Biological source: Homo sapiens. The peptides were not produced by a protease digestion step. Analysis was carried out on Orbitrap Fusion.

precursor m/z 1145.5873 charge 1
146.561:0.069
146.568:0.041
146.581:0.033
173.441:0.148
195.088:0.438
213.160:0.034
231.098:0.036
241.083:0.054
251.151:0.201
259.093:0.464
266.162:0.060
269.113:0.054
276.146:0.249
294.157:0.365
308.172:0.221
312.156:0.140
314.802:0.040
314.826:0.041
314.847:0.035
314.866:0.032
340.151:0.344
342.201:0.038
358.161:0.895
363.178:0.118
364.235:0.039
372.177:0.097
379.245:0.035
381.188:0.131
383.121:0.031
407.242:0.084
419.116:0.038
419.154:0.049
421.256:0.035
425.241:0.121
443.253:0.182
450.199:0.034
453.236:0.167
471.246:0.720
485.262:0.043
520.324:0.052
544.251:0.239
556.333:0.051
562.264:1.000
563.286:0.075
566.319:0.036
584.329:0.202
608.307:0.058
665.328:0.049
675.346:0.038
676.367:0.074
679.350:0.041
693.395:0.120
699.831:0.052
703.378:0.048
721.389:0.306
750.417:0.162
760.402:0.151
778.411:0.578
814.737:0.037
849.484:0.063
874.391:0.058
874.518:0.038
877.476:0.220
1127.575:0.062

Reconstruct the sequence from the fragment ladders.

The precursor sits at m/z 1145.5873 with charge 1+, so the neutral mass is 1144.580 Da.

Reading the y ions from the C-terminus, with water plus a proton (19.018) as the start:
y2 269.113: +250.095 = maybe C + F, or S + Y; order not shown
y? 562.264: +293.151 = maybe H + R; order not shown
y? 675.346: +113.082 = L/I
From: last y ion; to: whole peptide (MH+); difference: 470.24 = residues left unassigned

Series: b; read from: N-terminus; start: a proton (1.007):
b2 259.093: +258.086 = a mass that would fit E + E
b3 358.161: +99.068 = V
b4 471.246: +113.085 = L/I
b5 584.329: +113.083 = L/I
b6 721.389: +137.060 = H
b7 778.411: +57.022 = G
b8 877.476: +99.065 = V
Remainder from the last b ion to MH+ minus water: 250.10 = maybe S + Y; order not shown

Reading, N- to C-terminus: <gap 258.086>VLLHGV<gap 250.095> (unresolved stretches are given as masses). Each L may be isoleucine.

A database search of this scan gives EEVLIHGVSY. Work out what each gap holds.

258.086 Da is EE, whose residues add up to 258.085.
250.095 Da is SY, whose residues add up to 250.095.
Total: 1144.576 Da calculated, 1144.580 Da from the precursor.

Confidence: 0.99
Fragment annotation: y2 (269.11), y5 (562.26), y6 (675.35), b2 (259.09), b3 (358.16), b4 (471.25), b5 (584.33), b6 (721.39), b7 (778.41), b8 (877.48), y5-H2O (544.25), b5-H2O (566.32), b6-H2O (703.38), b7-H2O (760.40), a2 (231.10), a4 (443.25), a5 (556.33), a6 (693.40), a7 (750.42), a8 (849.48), precursor-H2O (1127.58), internal HG (195.09), internal VL (213.16), internal IH (251.15), internal HGV (294.16), internal IHG (308.17), internal EVL (342.20), internal LIH (364.24), internal HGVS (381.19), internal IHGV (407.24), internal LIHG (421.26)